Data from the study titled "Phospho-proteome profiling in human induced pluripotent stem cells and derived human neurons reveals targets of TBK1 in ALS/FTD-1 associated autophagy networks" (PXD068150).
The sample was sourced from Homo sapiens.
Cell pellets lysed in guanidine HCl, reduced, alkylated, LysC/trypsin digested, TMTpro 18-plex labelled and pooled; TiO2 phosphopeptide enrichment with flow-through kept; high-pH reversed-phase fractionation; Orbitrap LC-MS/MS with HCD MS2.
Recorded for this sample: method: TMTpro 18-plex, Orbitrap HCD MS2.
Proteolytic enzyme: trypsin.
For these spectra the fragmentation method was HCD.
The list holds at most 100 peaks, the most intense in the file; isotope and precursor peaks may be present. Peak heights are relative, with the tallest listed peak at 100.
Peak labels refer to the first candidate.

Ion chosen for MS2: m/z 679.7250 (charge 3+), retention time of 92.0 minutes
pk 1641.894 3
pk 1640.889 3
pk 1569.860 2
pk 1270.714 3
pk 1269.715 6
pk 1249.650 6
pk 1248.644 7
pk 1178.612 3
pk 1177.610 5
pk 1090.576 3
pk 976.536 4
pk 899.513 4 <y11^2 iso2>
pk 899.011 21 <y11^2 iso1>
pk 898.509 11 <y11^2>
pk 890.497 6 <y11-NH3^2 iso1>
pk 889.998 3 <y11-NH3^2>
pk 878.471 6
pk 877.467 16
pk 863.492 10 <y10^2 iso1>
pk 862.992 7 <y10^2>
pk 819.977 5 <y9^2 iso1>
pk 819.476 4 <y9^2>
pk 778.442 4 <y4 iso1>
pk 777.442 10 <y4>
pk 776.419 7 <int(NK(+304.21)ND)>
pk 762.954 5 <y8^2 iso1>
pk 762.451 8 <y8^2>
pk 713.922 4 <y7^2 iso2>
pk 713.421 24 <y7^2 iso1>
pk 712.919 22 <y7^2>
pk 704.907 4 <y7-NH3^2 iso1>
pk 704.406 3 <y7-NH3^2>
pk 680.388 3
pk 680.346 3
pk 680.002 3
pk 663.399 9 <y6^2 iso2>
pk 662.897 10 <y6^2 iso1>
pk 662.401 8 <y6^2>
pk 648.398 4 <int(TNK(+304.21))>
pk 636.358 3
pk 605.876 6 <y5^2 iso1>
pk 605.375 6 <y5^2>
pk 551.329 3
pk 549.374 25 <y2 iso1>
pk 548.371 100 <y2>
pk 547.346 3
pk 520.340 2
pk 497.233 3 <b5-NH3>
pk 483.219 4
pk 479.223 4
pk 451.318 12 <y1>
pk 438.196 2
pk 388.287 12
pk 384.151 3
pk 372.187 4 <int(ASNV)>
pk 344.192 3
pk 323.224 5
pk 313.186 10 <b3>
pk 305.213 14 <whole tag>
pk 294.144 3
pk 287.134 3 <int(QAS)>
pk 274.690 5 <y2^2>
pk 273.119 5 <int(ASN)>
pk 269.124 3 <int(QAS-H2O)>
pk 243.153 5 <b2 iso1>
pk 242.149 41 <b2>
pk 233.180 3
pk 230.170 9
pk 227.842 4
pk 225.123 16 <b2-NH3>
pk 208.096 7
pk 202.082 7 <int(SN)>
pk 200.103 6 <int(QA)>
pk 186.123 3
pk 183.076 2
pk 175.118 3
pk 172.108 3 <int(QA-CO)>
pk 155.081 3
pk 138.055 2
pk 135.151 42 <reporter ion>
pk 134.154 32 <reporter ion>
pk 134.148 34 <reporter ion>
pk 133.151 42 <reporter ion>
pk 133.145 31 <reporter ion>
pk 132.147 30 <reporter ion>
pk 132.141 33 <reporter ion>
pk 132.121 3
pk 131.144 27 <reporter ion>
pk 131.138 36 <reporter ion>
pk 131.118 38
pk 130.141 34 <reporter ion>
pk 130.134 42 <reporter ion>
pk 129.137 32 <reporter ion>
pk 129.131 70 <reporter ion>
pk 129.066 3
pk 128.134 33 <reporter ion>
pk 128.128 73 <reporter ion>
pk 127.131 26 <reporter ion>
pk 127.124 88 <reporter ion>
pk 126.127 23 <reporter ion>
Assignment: LQASNVTNK(+304.21)NDPK(+304.21) - very high
Modifications: a TMTpro tag on K9 and a TMTpro tag on K13 | Elemental formula: C75[13C]14H151N21[15N]4O28 | Theoretical neutral mass: 2036.1511 Da | Mass error: +1.0 ppm | Share of listed intensity explained: 85% | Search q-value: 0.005 | Protein match: RNA-binding protein Raly (RALY, Q9UKM9) | Location: 5-17 | Species: Homo sapiens | Neutral mass: 2036.153 Da | Order not shown by the fragments: L1-Q2, N10-D11